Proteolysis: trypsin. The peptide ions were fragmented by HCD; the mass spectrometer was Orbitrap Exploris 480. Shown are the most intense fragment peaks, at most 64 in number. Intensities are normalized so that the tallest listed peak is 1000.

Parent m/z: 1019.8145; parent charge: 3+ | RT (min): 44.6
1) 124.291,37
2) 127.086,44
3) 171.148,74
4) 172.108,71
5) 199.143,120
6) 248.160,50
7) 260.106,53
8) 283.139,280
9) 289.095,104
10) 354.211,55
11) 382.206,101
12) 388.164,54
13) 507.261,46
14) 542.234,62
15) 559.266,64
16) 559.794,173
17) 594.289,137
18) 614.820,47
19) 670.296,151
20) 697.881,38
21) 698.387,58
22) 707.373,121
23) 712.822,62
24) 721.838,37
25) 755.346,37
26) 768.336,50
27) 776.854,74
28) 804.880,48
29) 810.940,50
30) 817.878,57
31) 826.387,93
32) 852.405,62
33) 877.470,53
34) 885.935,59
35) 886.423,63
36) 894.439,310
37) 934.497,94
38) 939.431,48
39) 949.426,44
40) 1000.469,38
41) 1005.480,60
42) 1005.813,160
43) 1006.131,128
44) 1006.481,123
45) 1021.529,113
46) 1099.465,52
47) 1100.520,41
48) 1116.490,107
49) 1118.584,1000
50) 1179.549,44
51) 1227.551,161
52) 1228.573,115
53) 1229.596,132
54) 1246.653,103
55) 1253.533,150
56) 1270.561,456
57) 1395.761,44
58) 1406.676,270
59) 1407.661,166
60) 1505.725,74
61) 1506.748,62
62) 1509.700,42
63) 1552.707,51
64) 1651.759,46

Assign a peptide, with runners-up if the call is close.
- VVVC(+57.02)QEHSC(+57.02)K(+43.01)PGQVC(+57.02)QPSGGILSC(+57.02)VTK | 90%

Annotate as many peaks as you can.
171.148 [a2] | 199.143 [b2] | 248.160 [y2] | 260.106 [VC(+57.02) internal] | 283.139 [PGQ internal] | 289.095 [C(+57.02)Q internal] | 382.206 [PGQV internal] | 388.164 [VC(+57.02)Q internal] | 507.261 [y4] | 542.234 [PGQVC(+57.02) internal] | 559.794 [y11^2+] | 594.289 [y5] | 614.820 [y12-H2O^2+] | 670.296 [PGQVC(+57.02)Q internal] | 707.373 [y6] | 712.822 [b12^2+] | 768.336 [b13-NH3^2+] | 776.854 [b13^2+] | 817.878 [b14-NH3^2+] | 826.387 [b14^2+] | 852.405 [b7] | 877.470 [y8] | 885.935 [y17-NH3^2+] | 894.439 [y17^2+] | 934.497 [y9] | 939.431 [b8] | 1021.529 [y10] | 1099.465 [b9] | 1118.584 [y11] | 1246.653 [y12] | 1253.533 [b10-NH3] | 1270.561 [b10] | 1406.676 [y13] | 1505.725 [y14] | 1552.707 [b13] | 1651.759 [b14]

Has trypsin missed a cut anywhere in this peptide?
No.